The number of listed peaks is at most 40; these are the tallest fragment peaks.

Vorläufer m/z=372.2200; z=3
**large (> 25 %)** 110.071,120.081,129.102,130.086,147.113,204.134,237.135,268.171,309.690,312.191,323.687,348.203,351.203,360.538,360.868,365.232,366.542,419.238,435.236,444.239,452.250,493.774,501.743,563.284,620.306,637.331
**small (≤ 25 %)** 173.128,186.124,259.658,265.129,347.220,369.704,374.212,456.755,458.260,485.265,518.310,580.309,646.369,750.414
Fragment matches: [(147.11, "y1 +K"), (204.13, "y2 +G"), (351.20, "y3 +F"), (452.25, "y4 +T"), (580.31, "y5 +Q"), (637.33, "y6 +G"), (750.41, "y7 +I"), (444.24, "y8 2+ +H"), (493.77, "y9 2+ +V"), (365.23, "b3 +KVH"), (268.17, "b5 2+ +IG"), (129.10, "y1-H2O"), (130.09, "y1-NH3"), (186.12, "y2-H2O"), (563.28, "y5-NH3"), (620.31, "y6-NH3"), (435.24, "y8-H2O 2+"), (485.27, "y9-NH3 2+"), (347.22, "b3-H2O"), (348.20, "b3-NH3"), (518.31, "b5-NH3"), (259.66, "b5-NH3 2+"), (646.37, "b6-NH3"), (323.69, "b6-NH3 2+"), (374.21, "b7-NH3 2+"), (366.54, "parent-NH3 3+"), (237.14, "internal-VH"), (110.07, "H immonium"), (120.08, "F immonium")]
Best hit: KVHIGQTFGK (confidence 90%)
Mods: none
Precursor mass error: +7.8 ppm
Bonds covered: 9 of 9
Precursor neutral mass: 1113.638 Da
Residues the ladder does not order: none

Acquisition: Conditions of this sample: run type: standard. Fragmentation was carried out by HCD. The peptides are synthetic standards.